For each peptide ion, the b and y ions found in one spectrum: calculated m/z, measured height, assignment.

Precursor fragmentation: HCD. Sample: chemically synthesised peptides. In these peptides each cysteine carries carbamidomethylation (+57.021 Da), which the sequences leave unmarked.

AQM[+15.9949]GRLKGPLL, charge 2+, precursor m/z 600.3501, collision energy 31
132.102:250 (y1)
200.103:959 (b2)
245.186:110 (y2)
342.239:300 (y3)
347.138:120 (b3)
399.260:440 (y4)
429.734:100 (b8^2+)
478.261:180 (b9^2+)
500.802:150 (y9^2+)
527.355:110 (y5)
534.803:999 (b10^2+)
560.261:90 (b5)
564.832:150 (y10^2+)
673.345:130 (b6)
801.440:759 (b7)
853.562:290 (y8)
858.461:340 (b8)
1000.597:360 (y9)

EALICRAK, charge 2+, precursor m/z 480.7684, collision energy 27
147.113:90 (y1)
201.087:529 (b2)
218.150:40 (y2)
267.644:20 (y4^2+)
314.171:330 (b3)
324.187:200 (y5^2+)
374.251:110 (y3)
380.729:819 (y6^2+)
416.247:380 (y7^2+)
427.255:30 (b4)
534.282:999 (y4)
647.366:679 (y5)
760.450:320 (y6)
814.424:70 (b7)
831.487:30 (y7)

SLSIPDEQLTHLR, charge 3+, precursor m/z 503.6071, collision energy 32
175.119:109 (y1)
201.123:152 (b2)
288.155:43 (b3)
288.203:999 (y2)
425.262:43 (y3)
448.751:33 (y7^2+)
506.265:33 (y8^2+)
526.310:87 (y4)
554.791:739 (y9^2+)
611.333:33 (y10^2+)
639.394:65 (y5)
654.849:11 (y11^2+)
767.452:43 (y6)
896.495:43 (y7)
1011.522:54 (y8)
1108.575:98 (y9)

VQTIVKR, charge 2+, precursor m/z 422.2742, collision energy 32
175.119:777 (y1)
228.134:308 (b2)
303.214:74 (y2)
372.740:37 (y6^2+)
442.266:49 (b4)
515.366:160 (y4)
616.414:999 (y5)
744.473:173 (y6)

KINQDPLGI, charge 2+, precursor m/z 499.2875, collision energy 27
132.102:350 (y1)
189.123:999 (y2)
242.186:20 (b2)
300.161:70 (b5^2+)
302.207:30 (y3)
348.687:210 (b6^2+)
356.229:30 (b3)
399.260:180 (y4)
405.229:10 (b7^2+)
433.740:30 (b8^2+)
484.288:60 (b4)
514.287:60 (y5)
599.315:629 (b5)
642.346:10 (y6)
696.367:310 (b6)
756.389:20 (y7)
809.452:959 (b7)
866.473:420 (b8)

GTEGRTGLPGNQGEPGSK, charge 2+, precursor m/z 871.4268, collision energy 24
147.113:20 (y1)
234.145:30 (y2)
388.219:989 (y4)
501.242:30 (b5)
574.283:80 (y6)
602.289:40 (b6)
659.311:30 (b7)
677.821:40 (b14^2+)
702.342:40 (y7)
727.871:310 (y15^2+)
772.395:539 (b8)
792.392:60 (y16^2+)
798.374:90 (b17^2+)
816.385:30 (y8)
873.406:30 (y9)
970.459:500 (y10)
1040.512:60 (b11)
1140.564:30 (y12)
1168.571:80 (b12)
1225.592:60 (b13)
1354.635:999 (b14)
1508.709:40 (b16)

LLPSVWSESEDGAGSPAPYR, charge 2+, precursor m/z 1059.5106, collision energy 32
175.119:120 (y1)
227.175:200 (b2)
324.228:30 (b3)
338.182:20 (y2)
411.260:30 (b4)
435.235:470 (y3)
506.272:50 (y4)
510.329:40 (b5)
603.325:519 (y5)
668.294:70 (y13^2+)
690.357:180 (y6)
696.408:50 (b6)
747.378:390 (y7)
783.440:20 (b7)
804.850:40 (y15^2+)
818.416:90 (y8)
875.437:799 (y9)
946.427:340 (y18^2+)
990.464:360 (y10)
1119.506:230 (y11)
1206.539:669 (y12)
1335.581:370 (y13)
1422.613:999 (y14)
1608.693:899 (y15)
1707.761:110 (y16)
1794.793:80 (y17)
1891.846:120 (y18)

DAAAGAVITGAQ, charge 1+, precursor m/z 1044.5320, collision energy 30
147.076:140 (y1)
218.114:80 (y2)
258.108:110 (b3)
275.135:110 (y3)
329.146:60 (b4)
376.183:200 (y4)
386.167:230 (b5)
457.204:999 (b6)
489.267:230 (y5)
556.273:789 (b7)
588.335:50 (y6)
669.357:150 (b8)
770.404:80 (b9)
827.426:50 (b10)
898.463:50 (b11)

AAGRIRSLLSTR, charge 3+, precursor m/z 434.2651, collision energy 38
143.081:480 (b2)
175.119:999 (y1)
200.103:80 (b3)
276.167:160 (y2)
313.198:360 (b6^2+)
356.204:200 (b4)
356.714:160 (b7^2+)
363.199:959 (y3)
413.256:320 (b8^2+)
416.754:120 (y7^2+)
469.798:280 (b9^2+)
473.296:280 (y8^2+)
476.283:839 (y4)
513.314:320 (b10^2+)
563.838:120 (b11^2+)
579.857:80 (y10^2+)
589.367:360 (y5)
676.399:519 (y6)

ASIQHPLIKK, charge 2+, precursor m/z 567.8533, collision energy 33
147.113:529 (y1)
159.076:90 (b2)
272.160:60 (b3)
275.208:450 (y2)
368.247:30 (y6^2+)
388.292:150 (y3)
400.219:90 (b4)
432.277:60 (y7^2+)
488.819:180 (y8^2+)
501.376:110 (y4)
532.335:230 (y9^2+)
537.278:480 (b5)
598.429:999 (y5)
634.331:60 (b6)
735.488:549 (y6)
747.415:280 (b7)
860.499:350 (b8)
863.546:270 (y7)
976.630:90 (y8)
988.594:110 (b9)

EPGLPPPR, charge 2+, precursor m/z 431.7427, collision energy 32
175.119:30 (y1)
233.642:150 (y4^2+)
272.172:50 (y2)
284.124:10 (b3)
369.224:130 (y3)
466.277:999 (y4)
636.383:90 (y6)

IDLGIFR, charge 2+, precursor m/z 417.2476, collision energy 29
175.119:160 (y1)
229.118:360 (b2)
322.187:90 (y2)
399.224:30 (b4)
435.271:90 (y3)
492.293:639 (y4)
605.377:999 (y5)
720.404:879 (y6)

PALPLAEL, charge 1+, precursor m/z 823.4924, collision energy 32
169.097:330 (b2)
261.145:30 (y2)
282.181:809 (b3)
332.182:90 (y3)
379.234:270 (b4)
445.266:40 (y4)
492.318:100 (b5)
542.318:999 (y5)
563.355:210 (b6)
655.403:120 (y6)
692.398:130 (b7)